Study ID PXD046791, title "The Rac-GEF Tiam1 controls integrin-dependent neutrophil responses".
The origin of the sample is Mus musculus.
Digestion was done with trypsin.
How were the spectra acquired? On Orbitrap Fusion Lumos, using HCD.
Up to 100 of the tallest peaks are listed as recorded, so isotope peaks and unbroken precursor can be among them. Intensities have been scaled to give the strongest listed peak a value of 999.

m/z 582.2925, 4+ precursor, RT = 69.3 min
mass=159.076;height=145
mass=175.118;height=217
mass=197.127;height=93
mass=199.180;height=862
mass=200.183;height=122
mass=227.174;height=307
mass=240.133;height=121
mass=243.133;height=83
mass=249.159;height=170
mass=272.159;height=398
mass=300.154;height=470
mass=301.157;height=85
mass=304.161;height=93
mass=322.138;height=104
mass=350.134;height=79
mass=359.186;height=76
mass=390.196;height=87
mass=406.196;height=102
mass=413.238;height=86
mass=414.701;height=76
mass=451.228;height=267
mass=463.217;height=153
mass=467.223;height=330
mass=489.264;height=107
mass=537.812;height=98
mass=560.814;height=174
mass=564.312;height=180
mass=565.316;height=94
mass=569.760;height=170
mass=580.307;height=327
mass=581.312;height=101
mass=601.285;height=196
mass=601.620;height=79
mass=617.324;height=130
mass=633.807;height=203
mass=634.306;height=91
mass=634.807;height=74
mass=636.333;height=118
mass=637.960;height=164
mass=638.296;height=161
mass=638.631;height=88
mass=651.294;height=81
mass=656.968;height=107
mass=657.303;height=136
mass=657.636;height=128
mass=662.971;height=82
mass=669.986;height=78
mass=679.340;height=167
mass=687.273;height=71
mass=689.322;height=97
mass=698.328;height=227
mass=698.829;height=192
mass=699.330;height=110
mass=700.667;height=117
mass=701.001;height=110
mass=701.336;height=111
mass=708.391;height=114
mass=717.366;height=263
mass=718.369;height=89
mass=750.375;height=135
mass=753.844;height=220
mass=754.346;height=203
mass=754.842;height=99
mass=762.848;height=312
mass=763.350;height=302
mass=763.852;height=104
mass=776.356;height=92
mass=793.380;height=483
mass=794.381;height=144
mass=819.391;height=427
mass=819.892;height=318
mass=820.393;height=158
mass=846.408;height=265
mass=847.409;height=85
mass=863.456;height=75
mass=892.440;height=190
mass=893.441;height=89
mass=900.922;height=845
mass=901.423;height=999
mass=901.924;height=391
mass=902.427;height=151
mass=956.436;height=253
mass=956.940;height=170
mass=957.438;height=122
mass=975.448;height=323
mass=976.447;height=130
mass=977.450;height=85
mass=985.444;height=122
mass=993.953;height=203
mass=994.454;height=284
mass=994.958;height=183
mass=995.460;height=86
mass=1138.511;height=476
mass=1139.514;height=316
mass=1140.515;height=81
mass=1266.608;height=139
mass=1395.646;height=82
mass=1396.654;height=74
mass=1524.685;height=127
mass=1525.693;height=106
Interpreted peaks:
mz,ion
175.12,y1
304.16,y2
467.22,y3
580.31,y4
717.37,y5
359.19,y5++
846.41,y6
975.45,y7
1138.51,y8
569.76,y8++
1266.61,y9
633.81,y9++
1395.65,y10
698.33,y10++
1524.69,y11
762.85,y11++
819.39,y12++
900.92,y13++
993.95,y14++
662.97,y14+++
700.67,y15+++
227.17,b2
414.70,y6-H2O++
689.32,y10-H2O++
753.84,y11-H2O++
985.44,y14-NH3++
199.18,a2
243.13,int. LE
272.16,int. LE(cam)-CO
300.15,int. LE(cam)
322.14,int. E(cam)Y-CO
350.13,int. E(cam)Y
406.20,int. YLE
413.24,int. LLE(cam)
463.22,int. LE(cam)Y
200.18,a2 iso1
301.16,int. LE(cam) iso1
581.31,y4 iso1
634.31,y9++ iso1
634.81,y9++ iso2
698.83,y10++ iso1
699.33,y10++ iso2
701.00,y15+++ iso1
701.34,y15+++ iso2
718.37,y5 iso1
754.35,y11-H2O++ iso1
754.84,y11-H2O++ iso2
763.35,y11++ iso1
763.85,y11++ iso2
819.89,y12++ iso1
820.39,y12++ iso2
847.41,y6 iso1
901.42,y13++ iso1
901.92,y13++ iso2
902.43,y13++ iso3
976.45,y7 iso1
977.45,y7 iso2
994.45,y14++ iso1
994.96,y14++ iso2
995.46,y14++ iso3
1139.51,y8 iso1
1140.52,y8 iso2
1396.65,y10 iso1
1525.69,y11 iso1
Leading candidate: LLLE(cam)YLEEKYEEHLYER
Conf.: probable, 90%
Chemical formula: C107H160N24O34 | Share of listed intensity explained: 73% | Cleavages seen: 15 of 16 | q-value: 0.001 | From protein: Glutathione S-transferase class-mu 26 kDa isozyme (P08515) | Taxon: Schistosoma japonicum | Measured neutral mass: 2325.141 Da